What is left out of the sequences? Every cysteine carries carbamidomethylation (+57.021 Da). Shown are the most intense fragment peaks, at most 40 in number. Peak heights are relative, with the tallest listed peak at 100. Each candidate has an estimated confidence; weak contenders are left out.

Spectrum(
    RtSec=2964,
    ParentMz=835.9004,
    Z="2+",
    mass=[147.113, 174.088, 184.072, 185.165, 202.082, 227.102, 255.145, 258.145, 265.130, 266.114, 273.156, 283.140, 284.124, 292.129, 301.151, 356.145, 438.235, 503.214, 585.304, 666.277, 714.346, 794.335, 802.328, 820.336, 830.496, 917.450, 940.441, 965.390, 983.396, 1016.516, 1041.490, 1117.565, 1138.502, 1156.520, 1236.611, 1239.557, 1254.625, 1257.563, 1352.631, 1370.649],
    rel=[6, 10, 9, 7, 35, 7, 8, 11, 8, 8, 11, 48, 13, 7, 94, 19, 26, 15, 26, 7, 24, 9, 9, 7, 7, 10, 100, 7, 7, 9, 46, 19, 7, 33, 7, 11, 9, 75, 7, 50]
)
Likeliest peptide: NSVITDTPEEFYQK - 99%
Molecular formula: C74H111N17O27; Calculated mass: 1669.7835 Da; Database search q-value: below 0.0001; Protein match: DUF1926 domain-containing protein (FUT82_15495, A0A0B7GZ55); Residues: 192-205; Order not fixed by the main ion series: N1-S2, P8-E9, Y12-Q13
Ions assigned:
y1 147.113
a2 174.088
b2-H2O 184.072
b2 202.082
int(PE) 227.102
y2-NH3 258.145
a3 273.156
b3-H2O 283.140
b3-NH3 284.124
int(YQ) 292.129
b3 301.151
int(PEE) 356.145
y3 438.235
int(PEEF) 503.214
y4 585.304
int(PEEFY) 666.277
y5 714.346
int(PEEFYQ) 794.335
y7 940.441
y8 1041.490
y9-H2O 1138.502
y9 1156.520
y10-H2O 1239.557
y10 1257.563
y11-H2O 1352.631
y11 1370.649

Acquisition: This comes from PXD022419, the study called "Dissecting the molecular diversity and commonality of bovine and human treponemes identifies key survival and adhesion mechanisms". Conditions of this sample: organism: Treponema phagedenis; material: cell pellet. Digestion was done with trypsin. Measurements were performed with Q Exactive as the instrument.